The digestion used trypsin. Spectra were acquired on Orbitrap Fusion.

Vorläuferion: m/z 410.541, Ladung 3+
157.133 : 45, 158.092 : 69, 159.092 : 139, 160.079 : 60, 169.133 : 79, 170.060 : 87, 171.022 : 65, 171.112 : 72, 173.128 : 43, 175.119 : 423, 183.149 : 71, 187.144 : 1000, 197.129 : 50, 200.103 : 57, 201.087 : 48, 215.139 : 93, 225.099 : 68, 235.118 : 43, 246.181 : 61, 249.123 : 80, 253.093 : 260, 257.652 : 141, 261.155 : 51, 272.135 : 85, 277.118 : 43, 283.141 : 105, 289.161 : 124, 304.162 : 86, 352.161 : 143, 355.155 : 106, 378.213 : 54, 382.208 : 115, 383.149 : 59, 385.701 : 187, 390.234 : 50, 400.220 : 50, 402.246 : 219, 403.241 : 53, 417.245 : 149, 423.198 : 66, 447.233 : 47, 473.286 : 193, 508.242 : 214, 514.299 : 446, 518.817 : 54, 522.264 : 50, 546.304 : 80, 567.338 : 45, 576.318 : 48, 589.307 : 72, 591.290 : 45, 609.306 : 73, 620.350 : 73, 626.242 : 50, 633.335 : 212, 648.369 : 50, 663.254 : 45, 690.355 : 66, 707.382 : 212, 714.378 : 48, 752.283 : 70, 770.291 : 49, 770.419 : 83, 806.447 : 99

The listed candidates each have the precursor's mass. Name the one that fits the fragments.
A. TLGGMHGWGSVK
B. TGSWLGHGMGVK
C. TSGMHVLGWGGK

Answer: A
Matching the b and y ions to the spectrum gives 7 for A, 1 for B and 2 for C.

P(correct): 0.99
Assigned peaks:
| m/z | ion |
|---|---|
| 159.092 | imm W |
| 187.144 | a2 |
| 197.129 | b2-H2O |
| 215.139 | b2 |
| 246.181 | y2 |
| 383.149 | internal GGMH |
| 385.701 | y7^2+ |
| 390.234 | y4 |
| 508.242 | y10^2+ |
| 576.318 | y5 |
| 633.335 | y6 |
Further peaks fit a co-eluting peptide: QATVIAEPLER/3 at m/z 409.56, with y1 175.119, b2 200.103, y2 304.162, b4 400.220, y3 417.245, y4 514.299, y6 714.378